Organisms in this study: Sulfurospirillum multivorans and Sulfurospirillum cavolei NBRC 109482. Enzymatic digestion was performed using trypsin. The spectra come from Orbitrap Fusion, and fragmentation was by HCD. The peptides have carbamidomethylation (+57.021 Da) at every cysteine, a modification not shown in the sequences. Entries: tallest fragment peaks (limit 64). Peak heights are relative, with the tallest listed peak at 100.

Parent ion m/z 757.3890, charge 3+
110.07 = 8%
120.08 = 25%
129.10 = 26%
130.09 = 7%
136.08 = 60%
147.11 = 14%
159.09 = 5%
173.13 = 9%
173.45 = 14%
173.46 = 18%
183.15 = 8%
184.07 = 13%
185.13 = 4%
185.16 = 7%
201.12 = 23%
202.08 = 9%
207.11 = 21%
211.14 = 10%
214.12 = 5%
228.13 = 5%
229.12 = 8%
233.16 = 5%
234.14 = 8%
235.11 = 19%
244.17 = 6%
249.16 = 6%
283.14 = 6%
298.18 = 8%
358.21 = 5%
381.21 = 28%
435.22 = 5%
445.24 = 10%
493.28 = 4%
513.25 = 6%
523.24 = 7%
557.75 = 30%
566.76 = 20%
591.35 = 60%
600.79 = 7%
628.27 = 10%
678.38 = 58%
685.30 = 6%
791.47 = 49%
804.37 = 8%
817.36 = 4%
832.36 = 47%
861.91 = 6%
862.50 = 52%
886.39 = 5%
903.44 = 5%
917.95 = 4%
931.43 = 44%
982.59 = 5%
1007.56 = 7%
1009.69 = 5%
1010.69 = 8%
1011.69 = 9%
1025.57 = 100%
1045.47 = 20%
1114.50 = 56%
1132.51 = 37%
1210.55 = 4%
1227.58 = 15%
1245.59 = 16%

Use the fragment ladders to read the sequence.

The precursor m/z of 757.3890 at charge 3+ translates to a neutral mass of 2269.145 Da.

The y series is read from the C-terminus and starts from water plus a proton (19.018):
y1 147.11: +128.09 = K
y2 234.14: +87.03 = S
y3 381.21: +147.07 = F
y5 591.35: +210.14 = a gap that may be L/I + P (this step gives no order)
y6 678.38: +87.03 = S
y7 791.47: +113.09 = L/I
y8 862.50: +71.03 = A
y9 1025.57: +163.07 = Y
Step from the final y ion to the whole peptide (MH+): 1244.58 = an unassigned stretch

Beginning at a proton (1.007), read the b ions from the N-terminus:
b2 229.12: +228.11 = a gap that may be D + L/I, or E + V, or M + P (this step gives no order)
b4 513.25: +284.13 = a gap that may be F + H (this step gives no order)
b5 628.27: +115.02 = D
b6 685.30: +57.03 = G
b7 832.36: +147.06 = F
b8 931.43: +99.07 = V
b9 1045.47: +114.04 = N
b10 1132.51: +87.04 = S
b11 1245.59: +113.08 = L/I

So far the sequence reads <228.11><284.13>DGFVNSLYALS<210.14>FSK, with masses in place of the unread parts. L is written for L/I.

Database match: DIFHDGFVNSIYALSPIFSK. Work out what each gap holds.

228.11 = DI (calculated 228.111)
284.13 = FH (calculated 284.127)
210.14 = PI (calculated 210.137)
The peptide's calculated mass is 2269.142 Da.

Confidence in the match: confident, 99%
Labelled peaks:
147.11,y1
234.14,y2
381.21,y3
591.35,y5
678.38,y6
791.47,y7
862.50,y8
1025.57,y9
229.12,b2
513.25,b4
628.27,b5
685.30,b6
832.36,b7
931.43,b8
1045.47,b9
523.24,b9 2+
1132.51,b10
566.76,b10 2+
1245.59,b11
129.10,y1-H2O
130.09,y1-NH3
1007.56,y9-H2O
1114.50,b10-H2O
557.75,b10-H2O 2+
1227.58,b11-H2O
201.12,a2
804.37,a7
903.44,a8
183.15,int PI-CO
184.07,int NS-H2O
185.13,int AL
202.08,int NS
207.11,int YA-CO
211.14,int PI
214.12,int VN
235.11,int YA
298.18,int LSP
358.21,int PIF
435.22,int SIYA
445.24,int SPIF
110.07,imm. H
120.08,imm. F
136.08,imm. Y